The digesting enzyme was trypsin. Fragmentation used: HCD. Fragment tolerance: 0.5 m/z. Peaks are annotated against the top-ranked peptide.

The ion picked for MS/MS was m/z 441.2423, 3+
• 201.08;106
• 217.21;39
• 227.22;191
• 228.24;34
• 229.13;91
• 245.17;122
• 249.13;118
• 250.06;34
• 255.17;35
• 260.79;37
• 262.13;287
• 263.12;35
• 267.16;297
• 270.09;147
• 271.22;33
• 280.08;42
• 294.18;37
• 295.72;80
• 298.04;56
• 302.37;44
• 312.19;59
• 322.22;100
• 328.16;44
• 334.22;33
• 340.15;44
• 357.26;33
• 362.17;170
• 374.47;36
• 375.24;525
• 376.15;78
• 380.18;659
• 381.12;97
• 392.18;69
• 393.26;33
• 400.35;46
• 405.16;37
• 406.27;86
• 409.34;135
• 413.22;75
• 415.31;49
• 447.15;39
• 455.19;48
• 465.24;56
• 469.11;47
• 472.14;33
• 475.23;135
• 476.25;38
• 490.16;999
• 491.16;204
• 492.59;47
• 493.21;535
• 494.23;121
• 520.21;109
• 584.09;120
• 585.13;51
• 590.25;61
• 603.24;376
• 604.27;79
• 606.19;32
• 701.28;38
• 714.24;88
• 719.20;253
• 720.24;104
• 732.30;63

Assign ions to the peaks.
245.17 (y2-NH3) | 249.13 (b2-H2O) | 262.13 (y2) | 267.16 (b2) | 295.72 (b5(2+)) | 362.17 (b3-H2O) | 375.24 (y3) | 376.15 (y3 M+1) | 380.18 (b3) | 381.12 (b3 M+1) | 415.31 (y7(2+)) | 475.23 (b4-H2O) | 476.25 (b4-H2O M+1) | 490.16 (y4) | 491.16 (y4 M+1) | 493.21 (b4) | 494.23 (b4 M+1) | 590.25 (b5) | 603.24 (y5) | 604.27 (y5 M+1) | 719.20 (b6) | 720.24 (b6 M+1) | 732.30 (y6)

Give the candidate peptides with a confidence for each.
1. EHILPELDISR | 99%

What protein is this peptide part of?
Plipastatin synthase subunit C (ppsC, P39847), residues 2364 to 2374.

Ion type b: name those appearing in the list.
b2, b3, b4, b5 and b6.

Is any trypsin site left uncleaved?
Zero.

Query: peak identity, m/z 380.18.
The peak at m/z 380.18 belongs to b3, i.e. the first 3 residues (EHI), charge 1+.